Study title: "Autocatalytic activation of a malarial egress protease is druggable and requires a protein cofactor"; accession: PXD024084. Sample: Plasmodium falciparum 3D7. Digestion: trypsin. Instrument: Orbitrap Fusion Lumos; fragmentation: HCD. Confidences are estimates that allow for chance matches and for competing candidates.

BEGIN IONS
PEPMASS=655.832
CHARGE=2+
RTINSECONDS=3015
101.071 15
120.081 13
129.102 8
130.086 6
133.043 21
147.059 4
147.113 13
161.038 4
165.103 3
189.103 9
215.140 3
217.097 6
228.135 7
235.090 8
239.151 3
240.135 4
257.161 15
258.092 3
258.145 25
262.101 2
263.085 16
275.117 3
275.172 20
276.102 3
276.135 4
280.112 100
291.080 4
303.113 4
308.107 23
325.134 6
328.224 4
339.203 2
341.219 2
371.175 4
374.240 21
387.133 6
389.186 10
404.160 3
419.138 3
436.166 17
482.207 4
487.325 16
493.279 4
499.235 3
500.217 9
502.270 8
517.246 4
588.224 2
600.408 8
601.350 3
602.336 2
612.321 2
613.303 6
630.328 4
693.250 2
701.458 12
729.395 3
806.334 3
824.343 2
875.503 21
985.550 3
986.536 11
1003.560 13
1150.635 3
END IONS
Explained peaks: [(280.112, "a2"), (258.145, "y2-NH3"), (308.107, "b2"), (875.503, "y7"), (374.240, "y3"), (133.043, "a1"), (275.172, "y2"), (436.166, "b3"), (487.325, "y4"), (257.161, "y2-H2O"), (101.071, "imm. Q"), (1003.560, "y8"), (147.113, "y1"), (120.081, "imm. F"), (701.458, "y6"), (986.536, "y8-NH3"), (389.186, "internal-C[Propionamide]TL"), (129.102, "y1-H2O"), (600.408, "y5"), (502.270, "internal-C[Propionamide]TLL"), (228.135, "internal-VQ"), (130.086, "y1-NH3"), (328.224, "internal-TLL"), (276.135, "internal-FQ"), (517.246, "internal-QC[Propionamide]TL"), (371.175, "internal-C[Propionamide]TL-H2O"), (493.279, "y8-H2O(2+)"), (303.113, "internal-QC[Propionamide]"), (258.092, "internal-C[Propionamide]T-H2O"), (806.334, "b6-H2O"), (276.102, "internal-C[Propionamide]T"), (1150.635, "y9"), (215.140, "internal-TL"), (985.550, "y8-H2O"), (404.160, "internal-QC[Propionamide]T"), (275.117, "internal-QC[Propionamide]-CO"), (419.138, "b3-NH3"), (824.343, "b6"), (341.219, "internal-LVQ"), (693.250, "b5-H2O")]
Best match: C[Carbamidomethyl]FQC[Propionamide]TLLVQK
Match confidence: 90%
Mods: carbamidomethylation on C1 and propionamide on C4 | Monoisotopic mass: 1309.6523 Da | Share of listed intensity explained: 80% | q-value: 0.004 | Observed mass: 1309.649 Da